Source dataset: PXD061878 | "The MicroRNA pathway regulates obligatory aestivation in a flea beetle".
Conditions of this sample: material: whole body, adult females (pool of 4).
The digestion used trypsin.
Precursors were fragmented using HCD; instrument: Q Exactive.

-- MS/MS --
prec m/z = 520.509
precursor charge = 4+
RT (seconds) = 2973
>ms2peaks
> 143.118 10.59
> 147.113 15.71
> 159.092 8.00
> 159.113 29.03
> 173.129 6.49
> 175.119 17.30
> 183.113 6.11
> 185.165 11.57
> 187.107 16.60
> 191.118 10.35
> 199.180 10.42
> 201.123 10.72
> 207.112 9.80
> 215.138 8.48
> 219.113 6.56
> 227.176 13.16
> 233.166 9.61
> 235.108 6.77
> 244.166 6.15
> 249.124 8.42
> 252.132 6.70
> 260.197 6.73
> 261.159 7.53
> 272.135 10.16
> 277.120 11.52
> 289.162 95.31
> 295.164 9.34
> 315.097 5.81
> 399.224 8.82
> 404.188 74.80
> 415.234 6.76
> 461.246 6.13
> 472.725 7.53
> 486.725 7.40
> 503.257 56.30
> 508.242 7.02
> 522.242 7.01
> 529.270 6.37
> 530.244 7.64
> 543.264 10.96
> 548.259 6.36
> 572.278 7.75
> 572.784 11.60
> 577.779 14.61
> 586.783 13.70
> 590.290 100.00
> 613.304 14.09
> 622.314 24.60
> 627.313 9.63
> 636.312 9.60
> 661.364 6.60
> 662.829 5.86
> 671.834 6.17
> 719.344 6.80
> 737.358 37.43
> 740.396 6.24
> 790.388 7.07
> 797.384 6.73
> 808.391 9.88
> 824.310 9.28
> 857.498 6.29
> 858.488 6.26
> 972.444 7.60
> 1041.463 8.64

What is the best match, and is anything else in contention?
FEDHTKDVLSVAFSVDNR
Probability correct: 99%

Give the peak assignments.
int SV-CO = 159.113, int LS-CO = 173.129, y1+ = 175.119, int LS-H2O = 183.113, int SV = 187.107, int AF-CO = 191.118, int LS = 201.123, int FS-CO = 207.112, int AF = 219.113, int FS = 235.108, a2+ = 249.124, y4++ = 252.132, y2-NH3+ = 272.135, b2+ = 277.120, y2+ = 289.162, y3+ = 404.188, b8++ = 486.725, y4+ = 503.257, b9++ = 543.264, y5-H2O+ = 572.278, b10-H2O++ = 577.779, b10++ = 586.783, y5+ = 590.290, b11-H2O++ = 627.313, b11++ = 636.312, b12-H2O++ = 662.829, b12++ = 671.834, y6-H2O+ = 719.344, y6+ = 737.358, y7-H2O+ = 790.388, y7+ = 808.391, b8+ = 972.444

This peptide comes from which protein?
Small ribosomal subunit protein RACK1 (PSYICH_LOCUS9786, A0A9P0D1D7), residues 101 to 118.

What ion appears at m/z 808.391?
m/z 808.391 = y7+; the last 7 residues (AFSVDNR), charge 1+.

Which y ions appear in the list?
y1, y2, y3, y4, y5, y6 and y7.